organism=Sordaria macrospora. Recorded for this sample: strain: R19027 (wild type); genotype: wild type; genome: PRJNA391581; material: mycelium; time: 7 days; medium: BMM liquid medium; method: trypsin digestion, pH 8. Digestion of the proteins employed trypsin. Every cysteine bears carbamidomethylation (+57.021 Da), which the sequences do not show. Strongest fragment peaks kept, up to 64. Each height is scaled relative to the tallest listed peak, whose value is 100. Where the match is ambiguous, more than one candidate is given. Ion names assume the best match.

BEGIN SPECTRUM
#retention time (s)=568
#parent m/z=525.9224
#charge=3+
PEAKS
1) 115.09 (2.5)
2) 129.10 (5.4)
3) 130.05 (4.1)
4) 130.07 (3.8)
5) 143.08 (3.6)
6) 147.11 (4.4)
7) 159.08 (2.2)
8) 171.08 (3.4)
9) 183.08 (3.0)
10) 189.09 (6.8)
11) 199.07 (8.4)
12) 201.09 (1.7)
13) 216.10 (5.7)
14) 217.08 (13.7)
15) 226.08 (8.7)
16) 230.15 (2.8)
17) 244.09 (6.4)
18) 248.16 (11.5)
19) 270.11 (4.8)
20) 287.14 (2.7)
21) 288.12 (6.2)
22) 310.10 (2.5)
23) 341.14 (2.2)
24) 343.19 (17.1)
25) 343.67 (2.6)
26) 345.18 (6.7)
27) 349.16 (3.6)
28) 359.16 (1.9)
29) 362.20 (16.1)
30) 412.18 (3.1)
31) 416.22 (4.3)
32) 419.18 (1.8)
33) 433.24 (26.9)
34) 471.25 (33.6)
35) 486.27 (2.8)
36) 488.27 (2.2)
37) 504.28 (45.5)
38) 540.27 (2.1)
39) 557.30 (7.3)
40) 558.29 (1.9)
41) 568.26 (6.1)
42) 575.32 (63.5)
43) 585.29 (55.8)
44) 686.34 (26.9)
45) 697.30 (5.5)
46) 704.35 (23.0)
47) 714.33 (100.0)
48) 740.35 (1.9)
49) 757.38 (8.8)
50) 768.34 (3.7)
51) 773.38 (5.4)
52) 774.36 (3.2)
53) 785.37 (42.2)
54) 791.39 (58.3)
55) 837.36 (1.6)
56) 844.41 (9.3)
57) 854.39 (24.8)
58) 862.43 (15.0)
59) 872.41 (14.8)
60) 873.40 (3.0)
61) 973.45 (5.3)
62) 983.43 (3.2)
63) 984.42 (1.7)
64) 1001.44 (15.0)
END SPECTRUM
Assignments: y1+ = 147.11, y2+ = 248.16, y3+ = 362.20, y4+ = 433.24, y5+ = 504.28, y6+ = 575.32, y7+ = 704.35, y8+ = 791.39, y9+ = 862.43, b2+ = 343.19, b3+ = 471.25, b4+ = 585.29, b5+ = 714.33, b6+ = 785.37, b7+ = 872.41, b8+ = 1001.44, y1-H2O+ = 129.10, y2-H2O+ = 230.15, y3-NH3+ = 345.18, y4-NH3+ = 416.22, y5-H2O+ = 486.27, y6-H2O+ = 557.30, y6-NH3+ = 558.29, y8-H2O+ = 773.38, y8-NH3+ = 774.36, y9-H2O+ = 844.41, y10-H2O+ = 973.45, b4-NH3+ = 568.26, b5-NH3++ = 349.16, b6-NH3+ = 768.34, b7-H2O+ = 854.39, b8-H2O+ = 983.43, b8-NH3+ = 984.42, a5+ = 686.34, a6+ = 757.38, AA-CO internal = 115.09, AA internal = 143.08, AS internal = 159.08, EA-H2O internal = 183.08, SE-CO internal = 189.09, SE-H2O internal = 199.07, EA internal = 201.09, NT internal = 216.10, SE internal = 217.08, NE-H2O internal = 226.08, NE internal = 244.09, EAS-H2O internal = 270.11, ANT internal = 287.14, EAS internal = 288.12, ASEA internal = 359.16
Rank 1: RWQNEASEAAANTK
Certainty: 0.99
PTMs: none; Theoretical neutral mass: 1574.7437 Da; Error: +1.0 ppm; Matched intensity: 95%; Bonds covered: 12 of 13; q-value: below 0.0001; Source protein: Coatomer subunit gamma (SMACR_05435, A0A8S8ZPL8); Precursor neutral mass: 1574.745 Da; Stretches of unproven order: R1-W2